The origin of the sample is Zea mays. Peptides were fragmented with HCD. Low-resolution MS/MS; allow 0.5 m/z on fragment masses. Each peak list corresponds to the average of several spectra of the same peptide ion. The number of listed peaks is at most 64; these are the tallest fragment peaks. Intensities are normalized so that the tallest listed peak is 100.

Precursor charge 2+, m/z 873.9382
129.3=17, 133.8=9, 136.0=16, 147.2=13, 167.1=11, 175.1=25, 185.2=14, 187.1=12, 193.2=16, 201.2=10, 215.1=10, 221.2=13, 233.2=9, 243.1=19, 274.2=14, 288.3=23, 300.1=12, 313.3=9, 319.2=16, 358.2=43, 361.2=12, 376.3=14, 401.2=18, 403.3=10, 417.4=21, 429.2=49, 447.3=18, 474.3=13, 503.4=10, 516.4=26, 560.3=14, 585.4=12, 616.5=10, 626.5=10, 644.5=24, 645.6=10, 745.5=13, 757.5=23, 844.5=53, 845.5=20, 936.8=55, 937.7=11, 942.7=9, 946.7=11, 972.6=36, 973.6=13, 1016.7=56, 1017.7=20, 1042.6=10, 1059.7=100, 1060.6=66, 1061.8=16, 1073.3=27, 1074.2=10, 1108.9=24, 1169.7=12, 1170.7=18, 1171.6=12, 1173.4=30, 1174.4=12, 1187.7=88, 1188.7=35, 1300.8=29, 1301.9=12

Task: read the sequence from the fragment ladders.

Precursor m/z 873.9382, charge 2+, neutral mass 1745.862 Da.

In the y series, reading runs from the C-terminus and begins at water plus a proton (19.018):
y1 175.1: +156.1 = R
y2 288.3: +113.2 = L/I
y3 417.4: +129.1 = E
y4 516.4: +99.0 = V
y5 644.5: +128.1 = K/Q
y6 757.5: +113.0 = L/I
y7 844.5: +87.0 = S
y8 972.6: +128.1 = K/Q
y9 1059.7: +87.1 = S
y10 1187.7: +128.0 = K/Q
y11 1300.8: +113.1 = L/I
Beyond the last y ion, up to the whole peptide (MH+): 446.1 = a gap, not read here

Stepping through the b ions from the N-terminus, beginning from a proton (1.007):
b? 376.3: +375.3 = a gap, not read here
b? 447.3: +71.0 = A
b? 560.3: +113.0 = L/I

From these steps alone: {375.3}AL(K/Q)S(K/Q)SL(K/Q)VELR. I and L are not distinguished.

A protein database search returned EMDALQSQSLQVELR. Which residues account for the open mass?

Gap 375.3 -> EMD (375.110)
Its calculated mass is 1745.862 Da, and the precursor gives 1745.862.

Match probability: 99%
Annotation:
175.1  y1
233.2  a2
243.1  b2-18
288.3  y2
358.2  b3-18
376.3  b3
417.4  y3
429.2  b4-18
447.3  b4
516.4  y4
560.3  b5
626.5  y5-18
644.5  y5
645.6  y5 isotope
757.5  y6
844.5  y7
845.5  y7 isotope
972.6  y8
973.6  y8 isotope
1042.6  y9-17
1059.7  y9
1060.6  y9 isotope
1169.7  y10-18
1170.7  y10-17
1171.6  y10-17 isotope
1187.7  y10
1188.7  y10 isotope
1300.8  y11
1301.9  y11 isotope